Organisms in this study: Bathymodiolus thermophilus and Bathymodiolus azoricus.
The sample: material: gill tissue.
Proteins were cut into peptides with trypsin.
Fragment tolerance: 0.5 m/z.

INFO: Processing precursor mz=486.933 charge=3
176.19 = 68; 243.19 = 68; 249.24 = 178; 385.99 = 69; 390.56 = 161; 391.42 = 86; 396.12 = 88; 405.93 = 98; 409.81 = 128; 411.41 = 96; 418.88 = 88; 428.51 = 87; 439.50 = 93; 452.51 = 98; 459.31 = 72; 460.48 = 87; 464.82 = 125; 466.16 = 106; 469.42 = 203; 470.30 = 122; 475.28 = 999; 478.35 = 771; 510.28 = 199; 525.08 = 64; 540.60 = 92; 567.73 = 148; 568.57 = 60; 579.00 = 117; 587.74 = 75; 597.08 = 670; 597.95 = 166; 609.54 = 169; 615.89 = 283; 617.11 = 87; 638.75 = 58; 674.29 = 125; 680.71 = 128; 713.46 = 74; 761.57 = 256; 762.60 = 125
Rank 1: FTITTNTGIVTYK
Certainty: 90%
Share of listed intensity explained: 40%; Bond coverage: 5 of 12; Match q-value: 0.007; Measured neutral mass: 1457.777 Da
Explained peaks: {"475.28": "b(9)++", "597.08": "y(11)-H2O++", "510.28": "y(4)", "249.24": "b(2)", "390.56": "b(7)++", "409.81": "b(8)-H2O++", "680.71": "y(6)", "411.41": "y(3)", "418.88": "b(8)++", "525.08": "b(10)++"}